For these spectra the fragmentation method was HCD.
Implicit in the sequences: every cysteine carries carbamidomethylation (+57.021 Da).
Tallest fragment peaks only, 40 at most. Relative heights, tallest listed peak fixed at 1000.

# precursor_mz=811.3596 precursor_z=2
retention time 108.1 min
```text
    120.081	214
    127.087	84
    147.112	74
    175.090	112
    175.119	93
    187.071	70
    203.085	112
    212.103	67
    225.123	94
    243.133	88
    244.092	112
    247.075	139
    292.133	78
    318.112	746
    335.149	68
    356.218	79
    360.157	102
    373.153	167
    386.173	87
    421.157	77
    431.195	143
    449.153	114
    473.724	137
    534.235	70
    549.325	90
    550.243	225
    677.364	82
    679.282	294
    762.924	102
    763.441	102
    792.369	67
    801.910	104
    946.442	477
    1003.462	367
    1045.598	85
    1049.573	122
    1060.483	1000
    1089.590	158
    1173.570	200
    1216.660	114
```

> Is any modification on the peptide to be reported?
None to report.

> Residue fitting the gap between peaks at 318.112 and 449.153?
A difference of 131.041 is observed; it matches methionine (M), residue mass 131.040.

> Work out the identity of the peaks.
175.119 -> y(1), 335.149 -> y(2), 550.243 -> y(4), 679.282 -> y(5), 792.369 -> y(6), 946.442 -> y(8), 473.724 -> y(8)(2+), 1003.462 -> y(9), 1060.483 -> y(10), 1173.570 -> y(11), 203.085 -> b(2), 318.112 -> b(3), 449.153 -> b(4), 175.090 -> a(2), 421.157 -> a(4), 212.103 -> internal GGP, 225.123 -> internal IE-H2O, 243.133 -> internal IE, 247.075 -> internal MD, 360.157 -> internal DML

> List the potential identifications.
AMDMLGGPGIESQCR
Chance of being right: 99%

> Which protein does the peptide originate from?
Hydroxysteroid dehydrogenase-like protein 2 (HSDL2, Q6YN16), residues 205 to 219.

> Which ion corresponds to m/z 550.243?
The signal at m/z 550.243 corresponds to y(4), namely the last 4 residues (SQCR), charge 1+.